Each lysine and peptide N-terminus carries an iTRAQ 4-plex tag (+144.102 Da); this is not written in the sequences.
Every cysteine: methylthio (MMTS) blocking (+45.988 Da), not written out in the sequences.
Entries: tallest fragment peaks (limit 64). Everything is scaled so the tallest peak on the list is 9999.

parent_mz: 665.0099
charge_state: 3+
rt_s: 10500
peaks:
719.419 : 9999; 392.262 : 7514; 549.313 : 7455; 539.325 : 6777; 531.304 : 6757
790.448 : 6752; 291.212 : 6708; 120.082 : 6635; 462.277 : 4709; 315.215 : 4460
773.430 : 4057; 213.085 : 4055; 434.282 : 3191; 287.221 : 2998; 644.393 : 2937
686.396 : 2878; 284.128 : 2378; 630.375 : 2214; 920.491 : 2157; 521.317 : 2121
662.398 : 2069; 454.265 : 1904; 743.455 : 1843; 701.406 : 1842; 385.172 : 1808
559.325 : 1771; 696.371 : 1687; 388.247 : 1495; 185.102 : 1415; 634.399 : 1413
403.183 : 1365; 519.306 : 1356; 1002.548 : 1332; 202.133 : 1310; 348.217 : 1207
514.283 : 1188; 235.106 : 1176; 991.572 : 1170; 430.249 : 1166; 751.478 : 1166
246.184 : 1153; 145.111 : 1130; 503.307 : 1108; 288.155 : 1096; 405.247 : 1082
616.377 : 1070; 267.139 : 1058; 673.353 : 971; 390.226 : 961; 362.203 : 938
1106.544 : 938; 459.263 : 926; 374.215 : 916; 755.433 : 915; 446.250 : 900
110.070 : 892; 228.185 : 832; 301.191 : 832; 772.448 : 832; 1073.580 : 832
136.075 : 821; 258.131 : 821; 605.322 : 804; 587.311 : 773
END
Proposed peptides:
- GLFSIGAPDAFSFFTK 90%
PTMs: only the fixed ones; Mass error: -26.1 ppm; Explained intensity: 70%; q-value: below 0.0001; Protein: Outer membrane protein assembly factor BamA (bamA, A0A2W1KR75); Protein's organism: Acidithiobacillus ferrooxidans; Neutral mass: 1992.008 Da; Residues the ladder does not order: none
Ion assignments: 120.082 [immonium F], 202.133 [b1], 213.085 [internal PD], 235.106 [internal FS], 287.221 [a2], 291.212 [y1], 315.215 [b2], 392.262 [y2], 434.282 [a3], 462.277 [b3], 521.317 [y3-H2O], 531.304 [b4-H2O], 539.325 [y3], 549.313 [b4], 634.399 [a5], 644.393 [b5-H2O], 662.398 [b5], 686.396 [y4], 701.406 [b6-H2O], 719.419 [b6], 755.433 [y5-H2O], 772.448 [b7-H2O], 773.430 [y5], 790.448 [b7], 920.491 [y6], 1002.548 [b9], 1073.580 [b10], 1106.544 [y8]

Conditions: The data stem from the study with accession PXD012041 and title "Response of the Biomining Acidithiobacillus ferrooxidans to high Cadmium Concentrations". The sample material stems from Acidithiobacillus ferrooxidans ATCC 53993. The study asks how the biomining acidophile Acidithiobacillus ferrooxidans ATCC 53993 copes with high cadmium concentrations. Cells grown without cadmium, cells adapted to 100 mM CdSO4 and cells given a 60 min shock in 75 mM CdSO4 were compared by iTRAQ 4-plex quantitative proteomics. The three labelled samples were pooled into one mix, which was injected three times as technical replicates. Conditions of this sample: strain: ATCC 53993; material: cells; itraq mix: control (114), adapted to 100 mM CdSO4 (115), 60 min shock in 75 mM CdSO4 (116). Digestion was done with trypsin. The spectra were recorded on TripleTOF 5600.